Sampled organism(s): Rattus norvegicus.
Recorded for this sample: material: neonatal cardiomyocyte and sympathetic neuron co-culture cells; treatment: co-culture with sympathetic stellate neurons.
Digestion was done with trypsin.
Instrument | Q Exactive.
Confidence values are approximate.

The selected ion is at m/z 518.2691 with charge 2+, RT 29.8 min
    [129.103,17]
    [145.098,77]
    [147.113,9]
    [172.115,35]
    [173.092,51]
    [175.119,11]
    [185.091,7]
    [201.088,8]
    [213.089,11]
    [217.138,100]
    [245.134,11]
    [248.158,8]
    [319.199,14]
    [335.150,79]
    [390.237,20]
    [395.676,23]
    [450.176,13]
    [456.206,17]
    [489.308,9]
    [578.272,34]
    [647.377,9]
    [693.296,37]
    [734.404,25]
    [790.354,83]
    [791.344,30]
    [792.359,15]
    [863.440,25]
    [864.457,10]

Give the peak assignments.
* 147.113 = y1
* 248.158 = y2
* 319.199 = y3
* 390.237 = y4
* 489.308 = y5
* 647.377 = y7
* 734.404 = y8
* 863.440 = y9
* 173.092 = b2
* 129.103 = y1-H2O
* 145.098 = a2

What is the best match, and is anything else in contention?
  TAESSAVAATK (near certain, 99%)
Likely interfering peptide: MLPDKDC(+57.02)R/2 at m/z 517.74, with y1 175.119, b2 245.134, y2 335.150, y3 450.176, y4 578.272, y5 693.296, y6 790.354